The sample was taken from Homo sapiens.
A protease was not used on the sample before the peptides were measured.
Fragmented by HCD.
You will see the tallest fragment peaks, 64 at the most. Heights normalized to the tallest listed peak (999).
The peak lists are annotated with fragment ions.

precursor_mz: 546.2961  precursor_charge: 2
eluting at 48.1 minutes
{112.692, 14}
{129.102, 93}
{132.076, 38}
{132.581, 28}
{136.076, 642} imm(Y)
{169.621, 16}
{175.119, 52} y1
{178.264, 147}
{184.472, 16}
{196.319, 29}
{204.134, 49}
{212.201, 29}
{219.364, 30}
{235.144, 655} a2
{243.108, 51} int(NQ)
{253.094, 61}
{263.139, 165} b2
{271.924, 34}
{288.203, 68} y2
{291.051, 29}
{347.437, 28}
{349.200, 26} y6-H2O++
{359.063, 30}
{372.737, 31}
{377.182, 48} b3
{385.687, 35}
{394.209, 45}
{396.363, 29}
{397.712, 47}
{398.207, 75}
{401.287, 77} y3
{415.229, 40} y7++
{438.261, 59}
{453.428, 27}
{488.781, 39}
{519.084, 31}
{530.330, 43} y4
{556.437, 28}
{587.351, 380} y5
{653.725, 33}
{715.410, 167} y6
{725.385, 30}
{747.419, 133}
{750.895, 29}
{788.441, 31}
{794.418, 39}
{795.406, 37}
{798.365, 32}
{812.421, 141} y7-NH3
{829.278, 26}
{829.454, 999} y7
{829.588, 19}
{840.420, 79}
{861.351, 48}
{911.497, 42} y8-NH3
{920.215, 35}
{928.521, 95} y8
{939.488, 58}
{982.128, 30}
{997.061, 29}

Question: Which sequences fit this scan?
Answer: YVNQGEILR
Reliability: almost certain

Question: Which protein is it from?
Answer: Prostate tumor-overexpressed gene 1 protein (PTOV1, Q86YD1), residues 286 to 294.